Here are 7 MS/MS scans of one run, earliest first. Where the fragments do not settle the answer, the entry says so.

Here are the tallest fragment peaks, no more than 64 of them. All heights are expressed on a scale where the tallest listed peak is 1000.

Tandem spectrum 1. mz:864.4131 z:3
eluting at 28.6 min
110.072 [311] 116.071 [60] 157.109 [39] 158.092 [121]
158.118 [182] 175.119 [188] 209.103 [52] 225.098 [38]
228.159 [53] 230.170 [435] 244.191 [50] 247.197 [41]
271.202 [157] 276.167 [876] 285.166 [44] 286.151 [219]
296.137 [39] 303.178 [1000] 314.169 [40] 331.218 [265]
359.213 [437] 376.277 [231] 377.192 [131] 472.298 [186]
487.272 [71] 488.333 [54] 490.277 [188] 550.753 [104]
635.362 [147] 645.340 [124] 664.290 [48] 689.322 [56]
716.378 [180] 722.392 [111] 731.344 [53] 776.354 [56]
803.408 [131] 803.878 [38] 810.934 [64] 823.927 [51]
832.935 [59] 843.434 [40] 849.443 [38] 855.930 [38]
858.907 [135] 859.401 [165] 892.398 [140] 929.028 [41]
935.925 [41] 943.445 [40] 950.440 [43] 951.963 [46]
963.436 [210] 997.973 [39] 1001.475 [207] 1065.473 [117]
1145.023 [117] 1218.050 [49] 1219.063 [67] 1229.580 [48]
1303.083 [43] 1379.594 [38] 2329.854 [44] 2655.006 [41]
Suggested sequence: [TMT6plex]-ELYSPSGERDD[Dehydrated]AGQVSPSSDQR - very weak, 15% or [TMT6plex]-ELYSPSGERD[Dehydrated]DAGQVSPSSDQR - very weak, 15% or something else - moderate, 70%
Positional isomers that this scan does not fully resolve.
Peak assignments for the first candidate: {"y2+": 303.178, "b1+": 359.213, "whole tag": 230.170, "a1+": 331.218, "y2-NH3+": 286.151, "y1+": 175.119, "b2+": 472.298, "b14++ isotope": 859.401, "b3+": 635.362, "b14++": 858.907, "y1-NH3+": 158.092, "b20++": 1145.023, "b4+": 722.392, "y6+": 689.322, "y7+": 776.354, "b16++": 951.963, "y2-H2O+": 285.166, "b16-NH3++": 943.445, "y1-H2O+": 157.109}

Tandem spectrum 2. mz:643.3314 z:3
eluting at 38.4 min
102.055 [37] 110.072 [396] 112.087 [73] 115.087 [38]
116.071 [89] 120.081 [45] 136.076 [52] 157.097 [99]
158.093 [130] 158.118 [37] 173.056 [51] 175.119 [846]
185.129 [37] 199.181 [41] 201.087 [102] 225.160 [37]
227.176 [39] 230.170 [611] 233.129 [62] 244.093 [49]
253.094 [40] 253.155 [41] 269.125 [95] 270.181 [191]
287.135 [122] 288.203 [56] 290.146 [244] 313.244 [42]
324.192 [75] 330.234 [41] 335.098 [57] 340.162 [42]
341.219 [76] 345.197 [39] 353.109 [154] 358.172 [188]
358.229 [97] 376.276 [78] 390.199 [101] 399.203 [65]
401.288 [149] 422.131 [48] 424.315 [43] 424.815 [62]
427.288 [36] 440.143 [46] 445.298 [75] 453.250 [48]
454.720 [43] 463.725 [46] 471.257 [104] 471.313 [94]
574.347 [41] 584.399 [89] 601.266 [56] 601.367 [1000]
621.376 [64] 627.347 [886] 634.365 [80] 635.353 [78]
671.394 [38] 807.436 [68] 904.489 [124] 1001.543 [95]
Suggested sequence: [TMT6plex]-DHSK[Succinyl]EPPYGADILR with an M+1 precursor - strong, 90%
Elemental formula: C82[13C]4H132N21[15N]O28; Backbone bonds with an ion: 8 of 13; From protein: Isoleucine--tRNA ligase, mitochondrial (Iars2, Q8BIJ6); Species: Mus musculus
Peak assignments: {"y6-NH3+": 627.347, "y1+": 175.119, "whole tag": 230.170, "immonium H": 110.072, "y3+": 401.288, "y1-NH3+": 158.093, "y8+": 904.489, "b4-H2O++": 390.199, "y9+": 1001.543, "immonium R-NH3": 112.087, "y7+": 807.436, "b4++": 399.203, "y2+": 288.203, "internal PPYGAD": 601.266, "immonium Y": 136.076, "internal GAD": 244.093, "b5++": 463.725, "b5-H2O++": 454.720, "b1+": 345.197, "immonium E": 102.055}

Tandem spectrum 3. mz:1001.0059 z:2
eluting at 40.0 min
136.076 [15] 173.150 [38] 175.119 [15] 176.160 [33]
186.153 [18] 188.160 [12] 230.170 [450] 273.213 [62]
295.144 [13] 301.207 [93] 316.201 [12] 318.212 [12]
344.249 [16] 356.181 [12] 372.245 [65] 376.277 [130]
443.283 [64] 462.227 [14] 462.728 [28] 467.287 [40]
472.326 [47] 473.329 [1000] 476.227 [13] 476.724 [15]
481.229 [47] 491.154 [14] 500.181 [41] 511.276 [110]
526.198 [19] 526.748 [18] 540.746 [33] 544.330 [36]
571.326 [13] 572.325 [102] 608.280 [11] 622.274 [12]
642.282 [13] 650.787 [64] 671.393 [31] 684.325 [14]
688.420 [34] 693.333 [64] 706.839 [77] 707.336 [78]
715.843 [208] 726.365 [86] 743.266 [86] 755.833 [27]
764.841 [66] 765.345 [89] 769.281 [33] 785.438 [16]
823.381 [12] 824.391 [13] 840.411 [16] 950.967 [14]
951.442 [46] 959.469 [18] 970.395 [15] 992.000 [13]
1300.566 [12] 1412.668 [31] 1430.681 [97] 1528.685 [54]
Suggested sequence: [TMT6plex]-AAAEVNQEYGLDPK[TMT6plex] and a calcium ion in place of two protons (+37.947 Da), position not fixed by the fragments - strong, 90%
From protein: Fumarate hydratase, mitochondrial (Fh, P97807); Species: Mus musculus
Peak assignments: {"y2+": 473.329, "whole tag": 230.170, "y1+": 376.277, "b4+": 572.325, "b1+": 301.207, "y10-NH3++ isotope": 707.336, "y10-NH3++": 706.839, "b2+": 372.245, "b3+": 443.283, "a1+": 273.213, "b12+": 1528.685, "a4+": 544.330, "b5+": 671.393, "y10-NH3+": 1412.668, "a2+": 344.249, "b6+": 785.438, "immonium Y": 136.076, "y3-NH3+": 571.326, "p-H2O++": 992.000, "b10+": 1300.566}

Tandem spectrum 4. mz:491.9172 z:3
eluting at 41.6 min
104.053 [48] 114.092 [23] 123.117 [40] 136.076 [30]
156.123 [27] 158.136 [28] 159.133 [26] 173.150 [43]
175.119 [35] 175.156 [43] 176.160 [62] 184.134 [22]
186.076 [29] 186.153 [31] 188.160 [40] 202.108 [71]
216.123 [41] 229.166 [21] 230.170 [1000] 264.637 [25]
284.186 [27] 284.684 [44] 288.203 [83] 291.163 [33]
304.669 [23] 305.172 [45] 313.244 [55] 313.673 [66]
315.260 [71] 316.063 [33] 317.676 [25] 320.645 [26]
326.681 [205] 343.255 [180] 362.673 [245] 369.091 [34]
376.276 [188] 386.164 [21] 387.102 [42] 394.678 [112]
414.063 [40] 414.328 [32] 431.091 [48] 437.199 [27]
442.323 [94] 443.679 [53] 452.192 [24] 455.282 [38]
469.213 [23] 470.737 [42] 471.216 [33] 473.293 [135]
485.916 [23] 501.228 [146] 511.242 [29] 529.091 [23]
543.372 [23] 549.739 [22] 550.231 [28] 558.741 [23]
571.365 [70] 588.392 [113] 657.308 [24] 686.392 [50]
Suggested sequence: unknown

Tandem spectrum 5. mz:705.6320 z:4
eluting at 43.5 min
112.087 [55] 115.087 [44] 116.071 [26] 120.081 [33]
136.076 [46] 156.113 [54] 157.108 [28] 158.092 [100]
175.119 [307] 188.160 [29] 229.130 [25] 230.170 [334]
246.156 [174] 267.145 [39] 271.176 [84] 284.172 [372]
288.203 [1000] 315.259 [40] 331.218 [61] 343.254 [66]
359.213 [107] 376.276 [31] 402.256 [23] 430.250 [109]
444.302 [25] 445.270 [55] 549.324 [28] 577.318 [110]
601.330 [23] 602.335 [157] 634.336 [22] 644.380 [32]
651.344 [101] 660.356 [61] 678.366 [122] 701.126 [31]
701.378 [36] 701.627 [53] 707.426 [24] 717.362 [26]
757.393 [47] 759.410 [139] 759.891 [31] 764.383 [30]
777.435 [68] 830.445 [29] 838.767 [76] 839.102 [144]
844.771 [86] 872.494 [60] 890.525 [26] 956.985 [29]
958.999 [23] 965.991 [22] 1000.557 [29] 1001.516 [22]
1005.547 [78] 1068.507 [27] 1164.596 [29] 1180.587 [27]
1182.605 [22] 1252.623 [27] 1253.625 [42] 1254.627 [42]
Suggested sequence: no reliable match

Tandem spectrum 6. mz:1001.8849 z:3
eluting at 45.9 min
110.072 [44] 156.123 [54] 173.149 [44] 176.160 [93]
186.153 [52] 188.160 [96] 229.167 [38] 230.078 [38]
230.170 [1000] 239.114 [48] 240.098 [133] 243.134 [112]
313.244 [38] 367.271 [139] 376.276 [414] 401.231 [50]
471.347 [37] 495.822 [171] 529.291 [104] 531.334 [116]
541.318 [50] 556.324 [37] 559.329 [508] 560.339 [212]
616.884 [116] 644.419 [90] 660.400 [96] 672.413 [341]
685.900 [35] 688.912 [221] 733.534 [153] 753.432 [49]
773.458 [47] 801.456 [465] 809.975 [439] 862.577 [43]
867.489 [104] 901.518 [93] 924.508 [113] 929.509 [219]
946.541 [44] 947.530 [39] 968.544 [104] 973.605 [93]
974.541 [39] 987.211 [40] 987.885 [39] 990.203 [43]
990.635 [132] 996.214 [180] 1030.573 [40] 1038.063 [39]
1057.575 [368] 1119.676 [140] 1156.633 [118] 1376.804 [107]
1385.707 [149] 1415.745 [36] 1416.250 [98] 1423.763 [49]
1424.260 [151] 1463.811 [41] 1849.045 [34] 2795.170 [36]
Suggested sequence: [TMT6plex]-VK[Succinyl]LEQQ[Deamidated]VDDLEGSLEQEK[TMT6plex]K[TMT6plex] - weak, 50% or [TMT6plex]-VK[Succinyl]LEQ[Deamidated]QVDDLEGSLEQEK[TMT6plex]K[TMT6plex] - weak, 40%
Peak assignments for the first candidate: {"whole tag": 230.170, "y10-NH3++": 801.456, "y10++": 809.975, "y1+": 376.276, "y8++": 688.912, "y5++": 560.339, "p-NH3+++": 996.214, "y4++": 495.822, "y2+": 733.534, "b9+": 1385.707, "y5+": 1119.676, "y2++": 367.271, "y4+": 990.635, "y6++": 616.884, "internal LE": 243.134, "y8+": 1376.804, "y11++": 867.489, "y7++": 660.400, "y4-NH3+": 973.605, "y9++": 753.432, "y3+": 862.577, "y13++": 974.541}

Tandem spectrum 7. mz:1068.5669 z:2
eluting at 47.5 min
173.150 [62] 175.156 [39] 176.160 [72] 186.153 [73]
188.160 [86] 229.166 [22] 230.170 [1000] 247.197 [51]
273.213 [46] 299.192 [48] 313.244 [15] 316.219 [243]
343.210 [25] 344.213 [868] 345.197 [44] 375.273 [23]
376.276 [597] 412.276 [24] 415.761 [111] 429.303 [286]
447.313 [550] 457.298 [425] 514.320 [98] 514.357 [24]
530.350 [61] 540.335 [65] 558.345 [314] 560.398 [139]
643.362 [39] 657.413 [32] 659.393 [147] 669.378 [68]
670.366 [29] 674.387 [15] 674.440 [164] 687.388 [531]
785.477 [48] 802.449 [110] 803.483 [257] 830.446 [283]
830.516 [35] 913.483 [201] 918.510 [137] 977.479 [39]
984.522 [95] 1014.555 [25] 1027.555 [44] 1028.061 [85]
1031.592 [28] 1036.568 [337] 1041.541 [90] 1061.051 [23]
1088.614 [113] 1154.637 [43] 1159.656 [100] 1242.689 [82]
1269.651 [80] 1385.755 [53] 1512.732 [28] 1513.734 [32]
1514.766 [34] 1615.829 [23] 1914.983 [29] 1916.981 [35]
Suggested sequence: [TMT6plex]-NLTEE[Methyl]M[Oxidation]AGLDENIAK[TMT6plex] - strong, 90%
Elemental formula: C85[13C]8H156N20[15N]2O32S; Backbone bonds with an ion: 14 of 14
Peak assignments: {"whole tag": 230.170, "b1+": 344.213, "y1+": 376.276, "y2+": 447.313, "b4+": 687.388, "b2+": 457.298, "p-CH4SO++": 1036.568, "b3+": 558.345, "a2+": 429.303, "b5+": 830.446, "y5+": 803.483, "a1+": 316.219, "b6-CH4SO+": 913.483, "y4+": 674.440, "a4+": 659.393, "y3+": 560.398, "y6+": 918.510, "y8+": 1088.614, "a5+": 802.449, "y9+": 1159.656, "b7-CH4SO+": 984.522, "b8-CH4SO+": 1041.541, "y10-CH4SO+": 1242.689, "b10-CH4SO+": 1269.651, "b4-H2O+": 669.378, "b3-H2O+": 540.335, "a3+": 530.350, "y11-CH4SO+": 1385.755, "y5-H2O+": 785.477, "b6+": 977.479, "b12-CH4SO+ isotope": 1513.734, "y4-NH3+": 657.413, "b4-NH3+": 670.366, "b12-CH4SO+": 1512.732, "y7+": 1031.592, "y13-CH4SO+": 1615.829}

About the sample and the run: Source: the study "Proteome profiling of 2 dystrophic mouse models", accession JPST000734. Sample origin: Mus musculus. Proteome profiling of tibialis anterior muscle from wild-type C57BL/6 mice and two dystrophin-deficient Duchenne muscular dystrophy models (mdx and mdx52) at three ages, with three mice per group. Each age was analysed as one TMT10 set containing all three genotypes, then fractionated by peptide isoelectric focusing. Conditions of this sample: strain: C57BL/6 background; material: tibialis anterior muscle; health: mixed: healthy and Duchenne muscular dystrophy models; multiplexed genotypes: wild type, mdx, mdx52 (3 mice each); fraction: IEF fraction 28. Cleavage enzyme: trypsin. How were the spectra acquired? On Q Exactive, using HCD.